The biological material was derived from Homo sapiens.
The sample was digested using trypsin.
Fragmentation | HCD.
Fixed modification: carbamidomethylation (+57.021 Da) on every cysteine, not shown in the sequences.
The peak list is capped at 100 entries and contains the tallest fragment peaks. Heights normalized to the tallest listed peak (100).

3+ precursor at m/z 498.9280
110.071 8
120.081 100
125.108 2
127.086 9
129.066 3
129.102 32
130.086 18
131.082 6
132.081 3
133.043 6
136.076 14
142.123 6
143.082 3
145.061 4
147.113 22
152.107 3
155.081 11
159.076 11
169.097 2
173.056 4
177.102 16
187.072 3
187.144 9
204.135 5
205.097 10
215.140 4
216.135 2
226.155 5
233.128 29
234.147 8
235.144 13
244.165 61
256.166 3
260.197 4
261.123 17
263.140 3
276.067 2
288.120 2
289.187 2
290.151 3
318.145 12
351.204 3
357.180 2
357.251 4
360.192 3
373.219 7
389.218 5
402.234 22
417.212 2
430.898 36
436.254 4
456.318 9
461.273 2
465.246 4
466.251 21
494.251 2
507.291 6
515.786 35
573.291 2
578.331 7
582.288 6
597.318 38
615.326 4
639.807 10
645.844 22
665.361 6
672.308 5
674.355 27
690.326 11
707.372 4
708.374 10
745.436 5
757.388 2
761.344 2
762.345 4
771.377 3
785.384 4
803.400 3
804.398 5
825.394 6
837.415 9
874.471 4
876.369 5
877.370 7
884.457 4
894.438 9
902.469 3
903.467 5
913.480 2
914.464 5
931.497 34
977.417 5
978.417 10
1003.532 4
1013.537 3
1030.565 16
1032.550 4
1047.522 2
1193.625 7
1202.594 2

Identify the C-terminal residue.
Lysine, K.

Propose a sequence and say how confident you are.
FGPYVGEQRSNLK (confident, 99%)

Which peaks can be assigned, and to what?
imm F 120.081, int GP-CO 127.086, y1-H2O 129.102, y1-NH3 130.086, imm Y 136.076, y1 147.113, int GP 155.081, int GE-CO 159.076, a2 177.102, int GE 187.072, b2 205.097, int PY-CO 233.128, int YV-CO 235.144, y2 260.197, int PY 261.123, int YV 263.140, int GPY 318.145, int PYV 360.192, y6²⁺ 373.219, int GPYV 417.212, y11³⁺ 430.898, y4 461.273, y8²⁺ 466.251, y9²⁺ 515.786, y10²⁺ 597.318, y11²⁺ 645.844, y12²⁺ 674.355, y6 745.436, y7 874.471, y8-H2O 913.480, y8-NH3 914.464, y8 931.497, y9-NH3 1013.537, y9 1030.565, y10 1193.625